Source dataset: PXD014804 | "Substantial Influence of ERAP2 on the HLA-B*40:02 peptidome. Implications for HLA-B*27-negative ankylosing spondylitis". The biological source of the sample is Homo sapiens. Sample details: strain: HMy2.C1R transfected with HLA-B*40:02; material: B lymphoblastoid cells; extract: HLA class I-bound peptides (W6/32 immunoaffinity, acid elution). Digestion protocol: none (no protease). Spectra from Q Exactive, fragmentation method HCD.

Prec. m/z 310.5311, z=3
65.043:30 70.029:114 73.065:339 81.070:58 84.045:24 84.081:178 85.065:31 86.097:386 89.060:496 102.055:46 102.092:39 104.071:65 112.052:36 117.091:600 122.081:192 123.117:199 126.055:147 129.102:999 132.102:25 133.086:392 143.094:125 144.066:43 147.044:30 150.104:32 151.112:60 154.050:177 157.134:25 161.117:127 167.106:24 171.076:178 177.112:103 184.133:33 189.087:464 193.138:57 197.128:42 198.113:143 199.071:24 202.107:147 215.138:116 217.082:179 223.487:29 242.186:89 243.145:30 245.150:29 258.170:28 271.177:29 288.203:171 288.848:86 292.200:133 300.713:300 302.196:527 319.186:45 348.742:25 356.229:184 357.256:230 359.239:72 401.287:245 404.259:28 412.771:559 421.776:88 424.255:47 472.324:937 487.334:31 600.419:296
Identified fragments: {"132.102": "y1 +L", "288.203": "y2 +R", "401.287": "y3 +I", "472.324": "y4 +A", "600.419": "y5 +K", "300.713": "y5^2+", "357.256": "y6^2+ +L", "421.776": "y7^2+ +E", "217.082": "b2 +SE", "271.177": "y2-NH3", "292.200": "y5-NH3^2+", "348.742": "y6-NH3^2+", "412.771": "y7-H2O^2+", "199.071": "b2-H2O", "189.087": "a2", "84.045": "immonium E-H2O", "84.081": "immonium K-NH3", "86.097": "immonium L/I", "102.055": "immonium E"}
Suggested sequence: SELKAIRL
Certainty: 99%
Runners-up: nothing close
Formula: C41H76N12O12
Share of listed intensity explained: 40%
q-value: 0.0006
From protein: Dynein axonemal heavy chain 17 (DNAH17, Q9UFH2)
Position in protein: 3458-3465
Species: Homo sapiens